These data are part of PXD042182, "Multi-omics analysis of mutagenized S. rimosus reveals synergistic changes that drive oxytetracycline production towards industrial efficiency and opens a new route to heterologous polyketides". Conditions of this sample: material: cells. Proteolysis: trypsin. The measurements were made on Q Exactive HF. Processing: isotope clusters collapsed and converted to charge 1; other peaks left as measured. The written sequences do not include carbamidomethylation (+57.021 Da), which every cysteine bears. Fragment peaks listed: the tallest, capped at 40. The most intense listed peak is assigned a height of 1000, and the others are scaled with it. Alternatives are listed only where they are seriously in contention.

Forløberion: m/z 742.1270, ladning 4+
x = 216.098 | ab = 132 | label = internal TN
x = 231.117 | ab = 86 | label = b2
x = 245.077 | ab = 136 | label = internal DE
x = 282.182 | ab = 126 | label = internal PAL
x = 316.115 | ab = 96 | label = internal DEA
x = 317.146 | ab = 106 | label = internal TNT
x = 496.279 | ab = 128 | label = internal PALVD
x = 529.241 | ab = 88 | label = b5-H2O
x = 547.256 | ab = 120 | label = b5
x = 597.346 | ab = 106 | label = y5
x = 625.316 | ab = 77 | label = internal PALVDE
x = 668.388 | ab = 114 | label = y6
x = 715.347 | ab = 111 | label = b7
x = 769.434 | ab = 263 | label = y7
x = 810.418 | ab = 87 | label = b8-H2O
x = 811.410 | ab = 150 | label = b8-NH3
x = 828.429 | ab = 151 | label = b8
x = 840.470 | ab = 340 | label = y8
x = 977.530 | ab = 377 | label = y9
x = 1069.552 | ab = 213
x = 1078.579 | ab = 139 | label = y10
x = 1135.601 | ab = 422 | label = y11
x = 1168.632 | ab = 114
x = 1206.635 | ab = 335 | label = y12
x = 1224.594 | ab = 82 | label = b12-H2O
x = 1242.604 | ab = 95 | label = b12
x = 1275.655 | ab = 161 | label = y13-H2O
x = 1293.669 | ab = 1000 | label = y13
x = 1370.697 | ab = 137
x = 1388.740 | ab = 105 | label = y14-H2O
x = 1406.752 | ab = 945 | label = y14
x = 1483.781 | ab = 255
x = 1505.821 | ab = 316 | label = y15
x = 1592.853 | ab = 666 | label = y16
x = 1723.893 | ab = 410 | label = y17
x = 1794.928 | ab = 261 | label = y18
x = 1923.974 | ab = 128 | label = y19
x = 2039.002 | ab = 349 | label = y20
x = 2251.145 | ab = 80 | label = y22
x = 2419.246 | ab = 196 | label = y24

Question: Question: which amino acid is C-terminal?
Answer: That is arginine (R).

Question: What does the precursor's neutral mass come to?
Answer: 2964.479 Da; that is (m/z − 1.00728) times 4.

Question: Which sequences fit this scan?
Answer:
#1 VMTNTPALVDEAMSVISAGTHATAAHLTR, probability 0.99

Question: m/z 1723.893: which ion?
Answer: You are looking at y17 at m/z 1723.893, which corresponds to the last 17 residues (MSVISAGTHATAAHLTR), charge 1+.

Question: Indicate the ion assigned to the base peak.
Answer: m/z: 1293.669 | Ion: y13 | Description: the last 13 residues (SAGTHATAAHLTR), charge 1+

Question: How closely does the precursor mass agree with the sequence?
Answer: The m/z calculates to 742.1272, so the error is -0.3 ppm.